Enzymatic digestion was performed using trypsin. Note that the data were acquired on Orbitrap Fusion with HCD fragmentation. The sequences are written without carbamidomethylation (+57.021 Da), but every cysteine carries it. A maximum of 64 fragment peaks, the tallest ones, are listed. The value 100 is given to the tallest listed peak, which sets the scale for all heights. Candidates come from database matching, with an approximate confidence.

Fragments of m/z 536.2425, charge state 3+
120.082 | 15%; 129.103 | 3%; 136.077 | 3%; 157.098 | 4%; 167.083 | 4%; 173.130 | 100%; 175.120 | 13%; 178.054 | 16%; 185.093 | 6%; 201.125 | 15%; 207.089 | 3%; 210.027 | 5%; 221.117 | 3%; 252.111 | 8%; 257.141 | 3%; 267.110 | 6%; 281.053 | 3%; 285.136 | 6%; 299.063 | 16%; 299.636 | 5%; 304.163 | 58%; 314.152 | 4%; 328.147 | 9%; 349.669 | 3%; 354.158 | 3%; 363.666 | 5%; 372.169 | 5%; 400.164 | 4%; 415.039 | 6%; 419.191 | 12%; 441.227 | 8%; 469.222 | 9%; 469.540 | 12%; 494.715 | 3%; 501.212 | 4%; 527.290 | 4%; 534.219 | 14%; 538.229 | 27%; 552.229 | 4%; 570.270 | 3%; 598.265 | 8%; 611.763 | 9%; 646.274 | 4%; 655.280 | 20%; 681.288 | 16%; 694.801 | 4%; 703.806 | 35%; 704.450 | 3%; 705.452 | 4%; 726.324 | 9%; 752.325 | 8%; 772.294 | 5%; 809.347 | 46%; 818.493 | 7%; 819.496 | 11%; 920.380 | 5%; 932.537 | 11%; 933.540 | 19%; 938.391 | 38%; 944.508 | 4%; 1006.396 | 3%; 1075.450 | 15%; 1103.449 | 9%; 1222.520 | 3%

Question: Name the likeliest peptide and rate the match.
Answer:
#1 SLPSFHEGAFDDER | confident

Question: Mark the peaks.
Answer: y(1) at 175.12, y(2) at 304.16, y(3) at 419.19, y(4) at 534.22, y(5) at 681.29, y(6) at 752.33, y(7) at 809.35, y(8) at 938.39, y(9) at 1075.45, y(9)^2+ at 538.23, y(10) at 1222.52, y(10)^2+ at 611.76, y(11)^2+ at 655.28, y(12)^2+ at 703.81, y(12)^3+ at 469.54, b(2) at 201.13, y(8)-H2O at 920.38, y(11)-H2O^2+ at 646.27, y(12)-H2O^2+ at 694.80, a(2) at 173.13, int PS-CO at 157.10, int PS-H2O at 167.08, int PS at 185.09, int FH-CO at 257.14, int HE at 267.11, int FH at 285.14, int SFH-H2O at 354.16, int SFH at 372.17, int PSFH at 469.22, int SFHE at 501.21, int PSFHE at 598.27, Imm-F at 120.08